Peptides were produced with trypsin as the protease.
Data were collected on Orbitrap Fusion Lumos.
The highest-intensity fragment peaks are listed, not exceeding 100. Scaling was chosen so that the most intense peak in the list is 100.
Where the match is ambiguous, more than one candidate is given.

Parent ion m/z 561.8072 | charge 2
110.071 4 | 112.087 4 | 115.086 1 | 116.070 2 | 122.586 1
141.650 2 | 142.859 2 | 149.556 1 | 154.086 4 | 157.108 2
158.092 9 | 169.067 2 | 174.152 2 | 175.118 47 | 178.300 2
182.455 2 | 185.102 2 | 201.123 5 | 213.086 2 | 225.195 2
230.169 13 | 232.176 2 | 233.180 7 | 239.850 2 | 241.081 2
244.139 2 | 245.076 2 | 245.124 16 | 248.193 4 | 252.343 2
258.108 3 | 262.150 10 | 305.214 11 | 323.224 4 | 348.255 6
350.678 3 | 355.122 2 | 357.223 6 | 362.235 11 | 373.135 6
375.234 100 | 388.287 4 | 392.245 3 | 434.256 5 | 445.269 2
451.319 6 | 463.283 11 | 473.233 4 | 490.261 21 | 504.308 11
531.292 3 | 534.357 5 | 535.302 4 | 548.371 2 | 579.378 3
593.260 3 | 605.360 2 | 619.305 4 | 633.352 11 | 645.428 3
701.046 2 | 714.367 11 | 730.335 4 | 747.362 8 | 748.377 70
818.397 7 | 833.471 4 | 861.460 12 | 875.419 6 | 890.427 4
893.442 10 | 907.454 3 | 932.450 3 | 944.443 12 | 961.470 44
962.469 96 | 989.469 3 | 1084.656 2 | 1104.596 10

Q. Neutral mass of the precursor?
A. 1121.600 Da, where the mass equals 2 times (m/z − 1.00728).

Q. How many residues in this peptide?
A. 7 residues in total.

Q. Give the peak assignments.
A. [(175.118, "y1"), (262.150, "y2"), (375.234, "y3"), (490.261, "y4"), (619.305, "y5"), (747.362, "y6"), (504.308, "b2"), (633.352, "b3"), (748.377, "b4"), (861.460, "b5"), (157.108, "y1-H2O"), (158.092, "y1-NH3"), (244.139, "y2-H2O"), (245.124, "y2-NH3"), (357.223, "y3-H2O"), (473.233, "y4-NH3"), (730.335, "y6-NH3"), (348.255, "a1"), (605.360, "a3"), (833.471, "a5"), (201.123, "int IS"), (245.076, "int ED"), (258.108, "int QE"), (355.122, "int QED-H2O"), (373.135, "int QED"), (112.087, "immonium R-NH3"), (305.214, "cleaved tag")]

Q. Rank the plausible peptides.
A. [TMTpro]-AQEDISR (99%)